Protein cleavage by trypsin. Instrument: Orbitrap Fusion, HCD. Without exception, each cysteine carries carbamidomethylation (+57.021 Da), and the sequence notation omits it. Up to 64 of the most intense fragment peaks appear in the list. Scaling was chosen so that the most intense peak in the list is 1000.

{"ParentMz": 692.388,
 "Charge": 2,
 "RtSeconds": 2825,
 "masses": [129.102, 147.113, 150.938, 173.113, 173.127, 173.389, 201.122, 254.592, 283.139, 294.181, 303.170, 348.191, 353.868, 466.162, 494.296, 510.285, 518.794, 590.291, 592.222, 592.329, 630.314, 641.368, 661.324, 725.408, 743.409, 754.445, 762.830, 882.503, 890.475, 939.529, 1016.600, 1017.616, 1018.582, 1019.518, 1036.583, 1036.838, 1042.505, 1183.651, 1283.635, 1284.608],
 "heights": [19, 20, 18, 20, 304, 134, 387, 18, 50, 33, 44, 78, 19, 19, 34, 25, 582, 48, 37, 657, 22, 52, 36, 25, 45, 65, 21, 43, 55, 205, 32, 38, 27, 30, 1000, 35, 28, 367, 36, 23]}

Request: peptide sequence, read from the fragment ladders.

The precursor at m/z 692.388 with charge 2+ has a neutral mass of 1382.761 Da.

y series | from C-terminus | start H2O + H+ (19.018):
y1 147.113: +128.095 = K
y2 294.181: +147.068 = F
y4 494.296: +200.115 = a mass that would fit L/I + S, or T + V
y5 641.368: +147.072 = F
y6 754.445: +113.077 = L/I
y7 882.503: +128.058 = Q
y8 939.529: +57.026 = G
y9 1036.583: +97.054 = P
y10 1183.651: +147.068 = F
Going from the last y ion to the whole peptide (MH+): 200.12 = a mass that would fit L/I + S, or T + V

b series, N-terminal residue first, counted from a proton (1.007):
b2 201.122: +200.115 = a mass that would fit L/I + S, or T + V
b3 348.191: +147.069 = F
b 743.409: +395.218 = an unassigned stretch
b 890.475: +147.066 = F

The steps fix [200.115]FPGQLF[200.115]FK, where a mass stands for residues that they leave open. Mass does not tell L from I, so L stands for either.

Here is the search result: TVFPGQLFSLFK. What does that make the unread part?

TV weighs 200.116, for the gap of 200.115.
SL weighs 200.116, for the gap of 200.115.
Calculated mass 1382.760 Da; observed 1382.761 Da.

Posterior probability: 99%
Peak annotations: y1-H2O+ 129.102 | y1+ 147.113 | a2+ 173.127 | b2+ 201.122 | int. PGQ 283.139 | y2+ 294.181 | b3+ 348.191 | y4+ 494.296 | y9-NH3++ 510.285 | y9++ 518.794 | y10++ 592.329 | y5+ 641.368 | b7+ 743.409 | y6+ 754.445 | y7+ 882.503 | b8+ 890.475 | y8+ 939.529 | y9-H2O+ 1018.582 | y9+ 1036.583 | y10+ 1183.651